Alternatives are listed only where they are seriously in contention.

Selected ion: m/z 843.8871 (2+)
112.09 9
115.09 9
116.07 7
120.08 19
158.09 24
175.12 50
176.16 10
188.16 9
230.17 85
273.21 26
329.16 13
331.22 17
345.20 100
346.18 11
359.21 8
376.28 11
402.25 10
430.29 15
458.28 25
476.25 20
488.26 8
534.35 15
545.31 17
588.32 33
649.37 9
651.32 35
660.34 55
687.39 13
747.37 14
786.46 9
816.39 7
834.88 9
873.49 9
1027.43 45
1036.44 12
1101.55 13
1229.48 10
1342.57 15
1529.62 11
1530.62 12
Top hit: (+229.16)-DLSDSC(+57.02)EGTFGGGR
Conf.: almost certain, 99%
Mods: a TMT 6/10/11-plex tag on the N-terminus and carbamidomethylation on C6 | Molecular formula: C65[13C]4H108N19[15N]O27S | Precursor error: +4.6 ppm | Backbone bonds with an ion: 8 of 13 | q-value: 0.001 | Protein match: Serine/threonine-protein kinase WNK2 (Wnk2, Q3UH66) | Location: 1096-1109 | Species: Mus musculus | Precursor neutral mass: 1685.760 Da
Labelled peaks: 112.09 [imm R-NH3]; 120.08 [imm F]; 158.09 [y1-NH3]; 175.12 [y1]; 230.17 [whole tag]; 329.16 [y4-NH3]; 345.20 [b1]; 346.18 [y4]; 430.29 [a2]; 458.28 [b2]; 545.31 [b3]; 651.32 [y7]; 660.34 [b4]; 747.37 [b5]; 834.88 [parent-H2O(2+)]; 1027.43 [y10]; 1036.44 [b7]; 1229.48 [y12]; 1342.57 [y13]

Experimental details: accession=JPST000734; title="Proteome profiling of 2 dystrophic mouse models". This sample is of Mus musculus origin. Sample conditions: strain: C57BL/6 background; material: tibialis anterior muscle; health: mixed: healthy and Duchenne muscular dystrophy models; time: 16 weeks of age; multiplexed genotypes: wild type, mdx, mdx52 (3 mice each); fraction: IEF fraction 08. Digestion: trypsin. Measured on Q Exactive (HCD).